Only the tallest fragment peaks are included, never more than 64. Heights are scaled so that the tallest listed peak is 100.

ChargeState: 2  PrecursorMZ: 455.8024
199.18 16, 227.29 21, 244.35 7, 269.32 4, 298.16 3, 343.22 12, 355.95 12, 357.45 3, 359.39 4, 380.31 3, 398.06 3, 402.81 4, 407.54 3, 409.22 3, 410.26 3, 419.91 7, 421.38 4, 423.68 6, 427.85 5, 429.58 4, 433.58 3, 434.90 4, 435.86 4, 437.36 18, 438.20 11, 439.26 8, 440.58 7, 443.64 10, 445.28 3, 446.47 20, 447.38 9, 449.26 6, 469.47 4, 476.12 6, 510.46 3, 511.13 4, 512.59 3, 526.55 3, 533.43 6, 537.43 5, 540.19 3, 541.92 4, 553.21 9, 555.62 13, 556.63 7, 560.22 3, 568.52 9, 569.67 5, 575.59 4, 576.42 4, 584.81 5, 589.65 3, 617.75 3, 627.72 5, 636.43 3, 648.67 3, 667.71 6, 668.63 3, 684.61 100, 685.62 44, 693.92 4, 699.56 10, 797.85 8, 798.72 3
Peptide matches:
#1 LLELVVPK	almost certain, 98%
Elemental formula: C44H79N9O11
Share of listed intensity explained: 43%
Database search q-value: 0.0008
Protein match: Large ribosomal subunit protein uL5 C-terminal domain-containing protein (SELMODRAFT_16729, D8SCN6)
Observed mass: 909.590 Da
Order not shown by the fragments: P7-K8
Peaks accounted for: {"y2": 244.35, "y5": 555.62, "y6": 684.61, "y7": 797.85, "b2": 227.29, "b4": 469.47, "b5": 568.52, "a2": 199.18, "y6 iso1": 685.62, "y7 iso1": 798.72}

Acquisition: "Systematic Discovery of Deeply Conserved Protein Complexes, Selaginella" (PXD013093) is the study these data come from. The sample analysed here came from Selaginella moellendorffii. Recorded for this sample: run type: fraction series; material: green tissue; extract: native protein extract, size exclusion chromatography; fraction: SEC fraction 04. Enzyme: trypsin. Spectrometer: Orbitrap Fusion Lumos. Fragments were measured at unit resolution, so match them within 0.5 m/z.